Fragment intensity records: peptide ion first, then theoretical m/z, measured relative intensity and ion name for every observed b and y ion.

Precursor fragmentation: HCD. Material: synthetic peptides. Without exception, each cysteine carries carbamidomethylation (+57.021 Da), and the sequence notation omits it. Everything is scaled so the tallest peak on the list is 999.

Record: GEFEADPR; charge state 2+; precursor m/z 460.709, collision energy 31
175.119	108	y1
187.071	165	b2
272.172	999	y2
334.140	39	b3
367.677	32	y6^2
387.199	13	y3
458.236	105	y4
463.182	59	b4
587.278	135	y5
734.347	147	y6

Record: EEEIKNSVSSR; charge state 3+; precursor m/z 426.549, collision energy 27
175.095	61	y3^2
175.119	93	y1
259.092	37	b2
262.151	61	y2
349.183	999	y3
389.214	103	y7^2
445.756	98	y8^2
448.251	122	y4
510.278	66	y9^2
535.283	65	y5
574.799	42	y10^2
649.326	100	y6

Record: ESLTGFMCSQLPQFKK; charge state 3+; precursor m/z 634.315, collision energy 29
147.113	225	y1
217.082	63	b2
275.208	71	y2
324.197	50	y5^2
422.276	50	y3
488.285	43	y8^2
568.300	157	y9^2
635.304	32	b6
647.388	518	y5
707.354	209	y11^2
735.865	999	y12^2
760.472	107	y6
786.389	709	y13^2
842.931	181	y14^2
886.447	68	y15^2
888.530	59	y7
975.562	166	y8
1135.593	144	y9
1266.633	61	y10